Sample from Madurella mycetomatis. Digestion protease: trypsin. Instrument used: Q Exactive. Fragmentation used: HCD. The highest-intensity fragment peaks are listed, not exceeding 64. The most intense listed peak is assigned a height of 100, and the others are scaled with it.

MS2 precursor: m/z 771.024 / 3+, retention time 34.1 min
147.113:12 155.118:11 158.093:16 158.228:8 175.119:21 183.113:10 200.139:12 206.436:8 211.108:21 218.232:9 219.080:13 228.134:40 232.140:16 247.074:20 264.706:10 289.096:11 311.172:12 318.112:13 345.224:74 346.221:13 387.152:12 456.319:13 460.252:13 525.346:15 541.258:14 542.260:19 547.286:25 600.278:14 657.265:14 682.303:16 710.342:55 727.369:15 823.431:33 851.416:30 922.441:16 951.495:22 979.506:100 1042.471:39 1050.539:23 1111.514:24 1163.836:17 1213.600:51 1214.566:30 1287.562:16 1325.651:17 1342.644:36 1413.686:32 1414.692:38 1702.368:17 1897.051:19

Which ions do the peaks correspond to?
175.12 -> y1 +R; 232.14 -> y2 +G; 345.22 -> y3 +I; 460.25 -> y4 +D; 547.29 -> y5 +S; 710.34 -> y6 +Y; 823.43 -> y7 +L; 951.50 -> y9 +GA; 1111.51 -> y10 +C[+57.0215]; 1042.47 -> y18^2; 228.13 -> b2 +VQ; 158.09 -> y1-NH3; 211.11 -> b2-NH3; 682.30 -> b6-H2O; 200.14 -> a2; 289.10 -> internal C[+57.0215]GA; 387.15 -> internal QEE

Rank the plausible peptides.
VQEEVDRNTEC[+57.0215]GALYSDIGR (almost certain, 99%)